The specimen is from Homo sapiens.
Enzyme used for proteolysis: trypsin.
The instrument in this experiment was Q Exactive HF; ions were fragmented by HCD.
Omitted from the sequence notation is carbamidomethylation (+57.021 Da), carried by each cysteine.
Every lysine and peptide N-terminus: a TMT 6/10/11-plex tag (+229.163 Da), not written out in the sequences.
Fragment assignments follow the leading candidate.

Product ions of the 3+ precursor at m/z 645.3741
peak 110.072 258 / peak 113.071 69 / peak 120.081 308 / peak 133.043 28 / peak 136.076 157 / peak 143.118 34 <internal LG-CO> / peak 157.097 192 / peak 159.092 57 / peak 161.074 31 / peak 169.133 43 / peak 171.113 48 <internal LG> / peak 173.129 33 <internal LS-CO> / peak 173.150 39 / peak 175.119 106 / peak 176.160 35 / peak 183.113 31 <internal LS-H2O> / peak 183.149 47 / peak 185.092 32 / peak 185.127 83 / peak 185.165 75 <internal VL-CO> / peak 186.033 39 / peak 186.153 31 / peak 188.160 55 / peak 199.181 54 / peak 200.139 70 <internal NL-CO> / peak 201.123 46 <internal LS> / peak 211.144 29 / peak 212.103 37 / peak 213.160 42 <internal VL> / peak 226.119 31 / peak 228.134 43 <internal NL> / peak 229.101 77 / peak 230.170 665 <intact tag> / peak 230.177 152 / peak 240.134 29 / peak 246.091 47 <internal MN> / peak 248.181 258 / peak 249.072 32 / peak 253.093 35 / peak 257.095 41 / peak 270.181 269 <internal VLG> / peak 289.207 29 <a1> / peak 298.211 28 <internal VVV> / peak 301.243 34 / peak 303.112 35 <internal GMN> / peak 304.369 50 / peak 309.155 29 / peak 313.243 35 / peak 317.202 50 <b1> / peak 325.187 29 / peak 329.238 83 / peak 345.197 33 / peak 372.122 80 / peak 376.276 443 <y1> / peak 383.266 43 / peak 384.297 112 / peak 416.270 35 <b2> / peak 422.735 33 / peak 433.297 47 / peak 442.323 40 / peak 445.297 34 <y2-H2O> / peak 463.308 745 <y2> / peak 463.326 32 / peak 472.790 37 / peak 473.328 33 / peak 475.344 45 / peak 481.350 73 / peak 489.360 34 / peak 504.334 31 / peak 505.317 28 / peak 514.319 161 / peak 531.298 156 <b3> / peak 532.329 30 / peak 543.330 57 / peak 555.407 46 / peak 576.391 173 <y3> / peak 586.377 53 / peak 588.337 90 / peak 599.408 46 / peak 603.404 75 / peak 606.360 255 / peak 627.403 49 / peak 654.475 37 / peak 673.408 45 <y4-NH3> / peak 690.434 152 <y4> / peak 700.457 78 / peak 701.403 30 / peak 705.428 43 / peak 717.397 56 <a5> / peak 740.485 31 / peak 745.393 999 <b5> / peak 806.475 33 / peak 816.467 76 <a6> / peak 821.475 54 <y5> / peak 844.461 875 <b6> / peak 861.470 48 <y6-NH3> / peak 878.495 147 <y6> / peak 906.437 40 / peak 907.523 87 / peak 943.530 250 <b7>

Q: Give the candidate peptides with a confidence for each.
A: SVDDVVVLGMNLSK (secure, 99%)

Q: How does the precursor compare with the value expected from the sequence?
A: That is an error of +2.3 ppm, since the calculated m/z is 645.3726.

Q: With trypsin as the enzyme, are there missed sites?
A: No site was missed.